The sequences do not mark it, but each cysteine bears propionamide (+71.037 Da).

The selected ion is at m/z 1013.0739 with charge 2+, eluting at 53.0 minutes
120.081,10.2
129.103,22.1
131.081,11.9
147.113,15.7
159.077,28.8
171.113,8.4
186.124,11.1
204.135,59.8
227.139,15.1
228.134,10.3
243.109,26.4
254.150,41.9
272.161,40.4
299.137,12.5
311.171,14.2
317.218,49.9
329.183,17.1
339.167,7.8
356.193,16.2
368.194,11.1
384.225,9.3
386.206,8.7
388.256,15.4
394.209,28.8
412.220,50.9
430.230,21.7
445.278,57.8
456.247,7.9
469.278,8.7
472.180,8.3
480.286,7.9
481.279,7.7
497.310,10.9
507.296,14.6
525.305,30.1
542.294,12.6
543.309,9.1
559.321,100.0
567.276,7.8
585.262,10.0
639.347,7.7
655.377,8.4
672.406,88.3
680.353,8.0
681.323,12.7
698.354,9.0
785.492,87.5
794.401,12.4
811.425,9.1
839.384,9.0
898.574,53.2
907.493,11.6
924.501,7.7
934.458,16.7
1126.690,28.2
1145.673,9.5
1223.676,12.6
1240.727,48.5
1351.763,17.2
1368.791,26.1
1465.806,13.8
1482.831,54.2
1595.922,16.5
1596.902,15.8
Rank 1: SALGTLNQNDLLLLNGALGK
Probability correct: 99%
Modified residues: none; Chemical formula: C88H153N25O29; Mass error: +3.3 ppm; Share of listed intensity explained: 79%; Cleavages seen: 17 of 19; Measured neutral mass: 2024.133 Da; Stretches of unproven order: S1-A2, D10-L11
Interpreted peaks:
147.113  y1 +K
204.135  y2 +G
317.218  y3 +L
388.256  y4 +A
445.278  y5 +G
559.321  y6 +N
672.406  y7 +L
785.492  y8 +L
898.574  y9 +L
1126.690  y11 +DL
1240.727  y12 +N
1368.791  y13 +Q
1482.831  y14 +N
1595.922  y15 +L
159.077  b2 +SA
272.161  b3 +L
329.183  b4 +G
430.230  b5 +T
543.309  b6 +L
129.103  y1-H2O
186.124  y2-H2O
542.294  y6-NH3
655.377  y7-NH3
1351.763  y13-NH3
1465.806  y14-NH3
254.150  b3-H2O
311.171  b4-H2O
412.220  b5-H2O
525.305  b6-H2O
639.347  b7-H2O
131.081  a2
171.113  internal LG
228.134  internal LN
243.109  internal NQ
356.193  internal LNQ
386.206  internal GTLN
456.247  internal NDLL
472.180  internal NQND

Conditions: The protein sample was treated with trypsin for digestion. Instrument used: Q Exactive.